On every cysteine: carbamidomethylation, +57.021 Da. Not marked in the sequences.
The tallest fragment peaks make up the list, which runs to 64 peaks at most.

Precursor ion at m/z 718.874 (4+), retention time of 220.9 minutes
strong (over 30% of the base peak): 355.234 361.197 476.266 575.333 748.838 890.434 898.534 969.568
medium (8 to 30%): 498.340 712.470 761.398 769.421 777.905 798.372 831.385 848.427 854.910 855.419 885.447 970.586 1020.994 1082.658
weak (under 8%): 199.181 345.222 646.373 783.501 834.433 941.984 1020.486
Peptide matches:
#1 IERAEAVADDETLDKLIAASDAVMVAR: strong, 90%
Mods: none | Molecular formula: C121H206N34O44S | Source protein: Pyruvate kinase (pykA, Q88N54) | Protein positions: 222-248 | Protein's organism: Pseudomonas putida | Neutral mass: 2871.467 Da | Residues whose order the peaks leave open: I1-V7, A8-L16, V25-R27
Peak labels: 476.266 (y4), 575.333 (y5), 885.447 (b16^2), 769.421 (b7), 848.427 (y8), 761.398 (y7), 646.373 (y6), 345.222 (y3), 941.984 (b17^2)
Further peaks fit a co-eluting peptide: LLQLADATLPLLR [z=2] - 355.234 (b3), 498.340 (y4), 712.470 (y6), 898.534 (y8), 969.568 (y9), 1082.658 (y10)

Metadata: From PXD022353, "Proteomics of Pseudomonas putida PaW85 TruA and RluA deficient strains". The sample derives from Pseudomonas putida KT2440. Conditions of this sample: strain: PaW85 (KT2440 isogenic); material: whole cells; genotype: truA deletion; medium: M9 glucose + casamino acids; time: mid-log phase. Proteolysis was carried out with trypsin. Data acquired on LTQ Orbitrap XL.